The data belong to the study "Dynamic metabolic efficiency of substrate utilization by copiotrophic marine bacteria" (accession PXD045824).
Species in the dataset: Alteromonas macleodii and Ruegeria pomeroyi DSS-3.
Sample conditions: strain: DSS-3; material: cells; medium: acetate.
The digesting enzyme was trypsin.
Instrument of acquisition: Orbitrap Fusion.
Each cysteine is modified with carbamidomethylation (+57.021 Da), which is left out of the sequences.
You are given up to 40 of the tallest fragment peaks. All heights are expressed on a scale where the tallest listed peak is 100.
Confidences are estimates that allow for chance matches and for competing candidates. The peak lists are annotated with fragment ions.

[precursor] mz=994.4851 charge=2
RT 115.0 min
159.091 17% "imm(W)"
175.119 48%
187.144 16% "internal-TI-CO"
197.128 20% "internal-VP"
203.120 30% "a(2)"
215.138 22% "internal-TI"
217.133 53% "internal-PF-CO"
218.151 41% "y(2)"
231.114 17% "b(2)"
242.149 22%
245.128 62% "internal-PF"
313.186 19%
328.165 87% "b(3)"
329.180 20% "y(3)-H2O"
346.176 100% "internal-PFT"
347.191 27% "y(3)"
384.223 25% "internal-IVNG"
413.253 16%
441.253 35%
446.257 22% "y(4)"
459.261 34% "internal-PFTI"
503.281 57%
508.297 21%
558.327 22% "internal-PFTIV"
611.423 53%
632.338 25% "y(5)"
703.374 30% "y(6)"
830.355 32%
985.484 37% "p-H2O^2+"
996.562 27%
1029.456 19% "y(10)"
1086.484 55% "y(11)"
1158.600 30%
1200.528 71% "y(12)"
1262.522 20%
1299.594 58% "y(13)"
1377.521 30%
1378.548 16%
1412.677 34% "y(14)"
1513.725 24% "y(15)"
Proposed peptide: MVPFTIVNGGN[Ammonia-loss]GDAWVEAK
Estimated confidence: medium, 70%
Other contenders: nothing close